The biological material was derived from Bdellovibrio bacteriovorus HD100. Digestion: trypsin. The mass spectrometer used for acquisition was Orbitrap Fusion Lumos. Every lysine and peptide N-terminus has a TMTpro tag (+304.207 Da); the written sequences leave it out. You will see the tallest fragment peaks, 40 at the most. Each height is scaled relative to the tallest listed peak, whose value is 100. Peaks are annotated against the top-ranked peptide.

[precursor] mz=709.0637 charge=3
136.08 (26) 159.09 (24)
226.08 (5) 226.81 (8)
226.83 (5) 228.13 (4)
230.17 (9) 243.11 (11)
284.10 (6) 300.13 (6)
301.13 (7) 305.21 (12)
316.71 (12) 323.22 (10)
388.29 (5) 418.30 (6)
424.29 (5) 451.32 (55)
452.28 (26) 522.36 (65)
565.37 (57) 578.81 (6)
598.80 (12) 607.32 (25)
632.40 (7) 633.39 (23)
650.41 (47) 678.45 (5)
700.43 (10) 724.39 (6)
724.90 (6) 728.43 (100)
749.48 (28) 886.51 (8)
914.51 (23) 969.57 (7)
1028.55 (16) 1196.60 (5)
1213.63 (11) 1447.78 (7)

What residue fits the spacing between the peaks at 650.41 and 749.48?
That is a gap of 99.07, so it matches valine (V) (residue mass 99.07).

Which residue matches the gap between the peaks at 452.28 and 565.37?
Peak-to-peak difference 113.09; matches leucine or isoleucine (L/I), residue mass 113.08.

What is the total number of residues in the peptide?
Residues: 12.

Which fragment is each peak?
451.32 -> y1+ +K; 522.36 -> y2+ +A; 650.41 -> y3+ +Q; 749.48 -> y4+ +V; 969.57 -> y6+ +GY; 452.28 -> b1+ +F; 565.37 -> b2+ +L; 728.43 -> b3+ +Y; 914.51 -> b4+ +W; 1028.55 -> b5+ +N; 1213.63 -> b7+ +QG; 632.40 -> y3-H2O+; 633.39 -> y3-NH3+; 1196.60 -> b7-NH3+; 424.29 -> a1+; 700.43 -> a3+; 886.51 -> a4+; 228.13 -> internal-VQ; 243.11 -> internal-NQ; 300.13 -> internal-NQG; 301.13 -> internal-WN; 136.08 -> Imm-Y; 159.09 -> Imm-W; 305.21 -> tag ion

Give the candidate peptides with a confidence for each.
1. FLYWNQGYVQAK (firm, 99%)

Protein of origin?
Outer membrane protein assembly factor BamA (Bd1493, Q6MMX9), residues 254 to 265.

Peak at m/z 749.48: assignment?
m/z: 749.48 | Ion: y4+ | Description: the last 4 residues (VQAK), charge 1+